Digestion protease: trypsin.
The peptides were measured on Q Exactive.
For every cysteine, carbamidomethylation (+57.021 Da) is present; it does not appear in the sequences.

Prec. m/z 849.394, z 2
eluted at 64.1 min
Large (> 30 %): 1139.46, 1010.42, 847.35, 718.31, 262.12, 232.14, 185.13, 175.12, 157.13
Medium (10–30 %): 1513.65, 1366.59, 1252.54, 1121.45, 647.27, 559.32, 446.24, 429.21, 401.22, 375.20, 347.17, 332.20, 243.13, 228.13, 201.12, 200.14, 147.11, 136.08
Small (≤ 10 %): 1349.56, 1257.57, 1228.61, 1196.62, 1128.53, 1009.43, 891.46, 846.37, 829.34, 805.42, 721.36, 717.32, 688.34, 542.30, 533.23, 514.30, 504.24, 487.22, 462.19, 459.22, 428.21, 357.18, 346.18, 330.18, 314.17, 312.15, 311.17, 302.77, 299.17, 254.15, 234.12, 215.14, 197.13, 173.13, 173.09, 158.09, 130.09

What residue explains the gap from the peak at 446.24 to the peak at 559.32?
A residue mass of 113.08, that of leucine or isoleucine (L/I), matches the observed gap of 113.08.

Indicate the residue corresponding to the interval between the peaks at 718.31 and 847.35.
The two peaks differ by 129.04; this matches glutamate (E), residue mass 129.04.

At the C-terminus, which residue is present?
R, arginine.

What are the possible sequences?
AIFNLEYEANADN[Deamidated]GR 99%

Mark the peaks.
- imm(Y), 136.08
- a2, 157.13
- y1-NH3, 158.09
- y1, 175.12
- b2, 185.13
- int(NL-CO), 200.14
- int(LE-CO), 215.14
- int(NL), 228.13
- y2, 232.14
- int(FN-CO), 234.12
- int(LE), 243.13
- int(FN), 262.12
- b3, 332.20
- y3, 347.17
- int(NLE), 357.18
- int(IFN), 375.20
- b4-NH3, 429.21
- b4, 446.24
- y4, 462.19
- int(FNLE), 504.24
- y5, 533.23
- b5-NH3, 542.30
- b5, 559.32
- y6, 647.27
- y7, 718.31
- y8-H2O, 829.34
- y8, 847.35
- y9, 1010.42
- y10-H2O, 1121.45
- y10, 1139.46
- y11, 1252.54
- y12-NH3, 1349.56
- y12, 1366.59
- y13, 1513.65

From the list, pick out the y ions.
y1, y2, y3, y4, y5, y6, y7, y8, y9, y10, y11, y12 and y13.